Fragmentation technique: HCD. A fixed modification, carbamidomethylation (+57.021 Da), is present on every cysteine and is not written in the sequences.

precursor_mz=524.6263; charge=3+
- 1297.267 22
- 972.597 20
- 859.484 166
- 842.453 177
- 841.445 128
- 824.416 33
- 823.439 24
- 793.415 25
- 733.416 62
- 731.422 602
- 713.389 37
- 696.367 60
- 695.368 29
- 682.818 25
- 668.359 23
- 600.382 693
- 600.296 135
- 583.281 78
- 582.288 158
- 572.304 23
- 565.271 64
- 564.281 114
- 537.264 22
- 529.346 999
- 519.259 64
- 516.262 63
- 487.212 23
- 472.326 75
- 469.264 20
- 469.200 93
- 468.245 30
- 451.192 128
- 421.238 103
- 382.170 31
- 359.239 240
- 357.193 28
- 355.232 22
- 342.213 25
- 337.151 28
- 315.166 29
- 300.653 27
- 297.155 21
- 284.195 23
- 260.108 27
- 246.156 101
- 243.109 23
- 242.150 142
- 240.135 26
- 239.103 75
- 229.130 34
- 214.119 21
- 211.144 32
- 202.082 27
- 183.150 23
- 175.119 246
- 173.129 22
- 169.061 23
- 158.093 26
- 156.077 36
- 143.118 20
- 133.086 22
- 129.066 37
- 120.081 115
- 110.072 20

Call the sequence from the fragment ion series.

A precursor at m/z 524.6263 with charge 3+ means a neutral mass of 1570.857 Da.

Here is the y series, read from the C-terminus and starting from water plus a proton (19.018):
y1 175.119: +156.101 = R
y2 246.156: +71.037 = A
y3 359.239: +113.083 = L/I
y4 472.326: +113.087 = L/I
y5 529.346: +57.020 = G
y6 600.382: +71.036 = A
y7 731.422: +131.040 = M
y8 859.484: +128.062 = Q
Going from the last y ion to the whole peptide (MH+): 712.38 = unidentified residues

b series, reading in from the N-terminus, initial value a proton (1.007):
b(n) 487.212: +486.205 = unidentified residues
b(n) 600.296: +113.084 = L/I
b(n) 713.389: +113.093 = L/I
b(n) 841.445: +128.056 = Q

Together the steps give [gap 486.205]LLQMAGLLAR, with each open stretch written as its mass. I and L are not distinguished.

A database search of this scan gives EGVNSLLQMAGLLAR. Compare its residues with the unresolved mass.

- EGVNS: calculated 486.207, observed 486.205
The whole peptide comes to 1570.850 Da, against 1570.857 measured.

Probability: 0.99
Ion assignments: 129.066 -> internal-AG; 158.093 -> y1-17; 169.061 -> b2-18; 175.119 -> y1; 202.082 -> internal-NS; 214.119 -> internal-VN; 229.130 -> y2-17; 242.150 -> internal-LQ; 246.156 -> y2; 260.108 -> internal-QM; 284.195 -> internal-GLL; 297.155 -> internal-NSL-18; 315.166 -> internal-NSL; 342.213 -> y3-17; 355.232 -> internal-LLQ; 359.239 -> y3; 382.170 -> b4-18; 469.200 -> b5-18; 472.326 -> y4; 487.212 -> b5; 529.346 -> y5; 572.304 -> a6; 582.288 -> b6-18; 583.281 -> b6-17; 600.296 -> b6; 600.382 -> y6; 695.368 -> b7-18; 696.367 -> b7-17; 713.389 -> b7; 731.422 -> y7; 823.439 -> b8-18; 824.416 -> b8-17; 841.445 -> b8; 842.453 -> y8-17; 859.484 -> y8